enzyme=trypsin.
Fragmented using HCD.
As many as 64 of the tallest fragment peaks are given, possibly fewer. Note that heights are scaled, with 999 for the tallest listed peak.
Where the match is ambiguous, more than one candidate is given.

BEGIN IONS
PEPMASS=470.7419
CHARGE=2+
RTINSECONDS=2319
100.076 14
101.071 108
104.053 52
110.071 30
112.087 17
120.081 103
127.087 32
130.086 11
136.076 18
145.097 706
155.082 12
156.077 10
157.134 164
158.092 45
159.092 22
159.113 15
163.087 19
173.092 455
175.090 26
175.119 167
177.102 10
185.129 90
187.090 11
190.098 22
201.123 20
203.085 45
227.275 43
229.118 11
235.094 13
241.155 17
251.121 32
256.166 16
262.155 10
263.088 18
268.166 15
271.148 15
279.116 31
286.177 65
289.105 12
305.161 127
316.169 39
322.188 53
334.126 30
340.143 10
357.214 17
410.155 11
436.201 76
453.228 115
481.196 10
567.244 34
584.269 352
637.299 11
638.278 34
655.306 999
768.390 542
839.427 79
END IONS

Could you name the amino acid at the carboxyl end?
Arginine, R.

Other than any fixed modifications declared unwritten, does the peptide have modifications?
The answer is no.

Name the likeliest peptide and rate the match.
  TAIAMMFR: 0.99

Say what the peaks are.
175.12 = y(1), 322.19 = y(2), 453.23 = y(3), 584.27 = y(4), 655.31 = y(5), 768.39 = y(6), 839.43 = y(7), 173.09 = b(2), 286.18 = b(3), 357.21 = b(4), 158.09 = y(1)-17, 305.16 = y(2)-17, 436.20 = y(3)-17, 567.24 = y(4)-17, 638.28 = y(5)-17, 155.08 = b(2)-18, 268.17 = b(3)-18, 145.10 = a(2), 157.13 = AI-28 internal, 175.09 = AM-28 internal, 185.13 = AI internal, 203.09 = AM internal, 235.09 = MM-28 internal, 251.12 = MF-28 internal, 256.17 = AIA internal, 263.09 = MM internal, 279.12 = MF internal, 316.17 = IAM internal, 334.13 = AMM internal, 410.16 = MMF internal, 481.20 = AMMF internal, 104.05 = imm M, 112.09 = imm R-17, 120.08 = imm F

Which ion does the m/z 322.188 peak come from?
At m/z 322.188 the ion is y(2), which denotes the last 2 residues (FR), charge 1+.

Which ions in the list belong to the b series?
b2, b3 and b4.

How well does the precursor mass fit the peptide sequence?
Against the calculated m/z of 470.7408, the error is +2.4 ppm.